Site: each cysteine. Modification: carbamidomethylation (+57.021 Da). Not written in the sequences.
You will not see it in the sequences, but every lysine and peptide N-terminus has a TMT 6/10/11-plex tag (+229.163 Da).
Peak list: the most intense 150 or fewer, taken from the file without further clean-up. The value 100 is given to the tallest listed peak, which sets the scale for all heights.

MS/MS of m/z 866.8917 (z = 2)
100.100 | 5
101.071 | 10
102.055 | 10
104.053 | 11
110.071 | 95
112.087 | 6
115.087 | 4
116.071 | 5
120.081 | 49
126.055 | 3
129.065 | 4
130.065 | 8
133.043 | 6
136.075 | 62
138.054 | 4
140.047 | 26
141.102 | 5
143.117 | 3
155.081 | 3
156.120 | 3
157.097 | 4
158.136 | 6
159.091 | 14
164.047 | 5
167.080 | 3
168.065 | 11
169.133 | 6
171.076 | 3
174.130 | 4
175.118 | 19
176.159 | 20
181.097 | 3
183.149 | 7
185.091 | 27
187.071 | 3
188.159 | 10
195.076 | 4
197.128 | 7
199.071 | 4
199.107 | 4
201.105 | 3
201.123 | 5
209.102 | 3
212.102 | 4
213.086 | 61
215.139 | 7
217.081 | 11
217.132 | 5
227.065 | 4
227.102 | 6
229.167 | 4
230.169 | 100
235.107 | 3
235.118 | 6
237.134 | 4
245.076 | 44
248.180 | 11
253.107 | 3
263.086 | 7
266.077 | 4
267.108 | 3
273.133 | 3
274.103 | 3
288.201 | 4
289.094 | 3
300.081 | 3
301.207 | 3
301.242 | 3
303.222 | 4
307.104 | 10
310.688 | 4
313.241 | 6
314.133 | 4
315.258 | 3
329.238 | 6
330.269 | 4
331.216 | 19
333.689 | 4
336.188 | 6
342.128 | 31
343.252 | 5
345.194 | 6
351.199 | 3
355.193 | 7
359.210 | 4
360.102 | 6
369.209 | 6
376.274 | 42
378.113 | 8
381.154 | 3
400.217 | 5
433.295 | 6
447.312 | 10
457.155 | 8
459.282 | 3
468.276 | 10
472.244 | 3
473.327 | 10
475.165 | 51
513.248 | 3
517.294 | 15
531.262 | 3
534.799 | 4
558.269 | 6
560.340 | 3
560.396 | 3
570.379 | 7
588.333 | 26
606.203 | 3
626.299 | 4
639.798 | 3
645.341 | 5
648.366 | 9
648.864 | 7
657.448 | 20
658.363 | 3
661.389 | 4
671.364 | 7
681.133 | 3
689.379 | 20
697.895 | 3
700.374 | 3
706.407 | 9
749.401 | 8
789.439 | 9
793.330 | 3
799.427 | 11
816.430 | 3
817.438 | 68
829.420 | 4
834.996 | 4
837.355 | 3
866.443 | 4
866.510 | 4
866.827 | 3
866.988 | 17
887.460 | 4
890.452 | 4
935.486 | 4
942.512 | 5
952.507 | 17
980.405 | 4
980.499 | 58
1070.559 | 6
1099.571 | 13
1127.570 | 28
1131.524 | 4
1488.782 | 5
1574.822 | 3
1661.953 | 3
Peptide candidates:
1) TWATQYFMPDED	almost certain
Elemental formula: C76[13C]4H110N15[15N]O25S; Calculated monoisotopic mass: 1731.7653 Da; Observed mass: 1731.769 Da; Order not shown by the fragments: E11-D12
Explained peaks:
101.071 immonium Q
102.055 immonium E
104.053 immonium M
120.081 immonium F
136.075 immonium Y
159.091 immonium W
230.169 cleaved tag
245.076 y2-H2O
263.086 y2
303.222 a1
331.216 b1
342.128 internal PDE
360.102 y3-H2O
378.113 y3
457.155 y4-H2O
475.165 y4
517.294 b2
560.340 a3
588.333 b3
606.203 y5
661.389 a4
671.364 b4-H2O
689.379 b4
789.439 a5
799.427 b5-H2O
817.438 b5
952.507 a6
980.499 b6
1099.571 a7
1127.570 b7

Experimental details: In terms of species, the sample is from Nematostella vectensis. Sample details: material: decellularized mesoglea (extracellular matrix). The sample was digested using trypsin. Run on Q Exactive.